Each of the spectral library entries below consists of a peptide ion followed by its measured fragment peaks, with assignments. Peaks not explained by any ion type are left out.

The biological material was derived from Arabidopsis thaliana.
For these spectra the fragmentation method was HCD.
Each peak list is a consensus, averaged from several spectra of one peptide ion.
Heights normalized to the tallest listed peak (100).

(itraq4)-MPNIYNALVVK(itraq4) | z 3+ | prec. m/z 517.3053
136.076 61 imm. Y
145.108 9 intact tag
212.104 17 PN internal
248.154 4 a1
276.150 10 b1
278.115 8 YN internal
291.216 100 y1
299.175 4 NAL internal
325.188 10 PNI internal
390.285 50 y2
487.247 25 b3
489.357 11 y3
572.337 12 a4
600.333 29 b4
602.435 4 y4
763.399 6 b5
Confidence in the match: 99%

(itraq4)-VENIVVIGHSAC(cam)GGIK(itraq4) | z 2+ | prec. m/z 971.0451
110.069 6 imm. H
145.106 44 intact tag
195.084 5 GH internal
216.178 13 a1
225.094 2 HS internal
244.087 3 EN internal
244.173 22 b1
291.209 37 y1
357.170 3 ENI internal
373.213 19 b2
404.291 6 y2
459.259 12 a3
461.312 6 y3
470.226 9 b3-NH3
487.253 100 b3
488.263 9 b3 M+1
518.333 12 y4
572.341 30 a4
600.335 69 b4
678.357 13 y5
699.403 28 b5
749.395 8 y6
836.426 12 y7
837.419 3 y7 M+1
1030.500 7 y9
Confidence in the match: 99%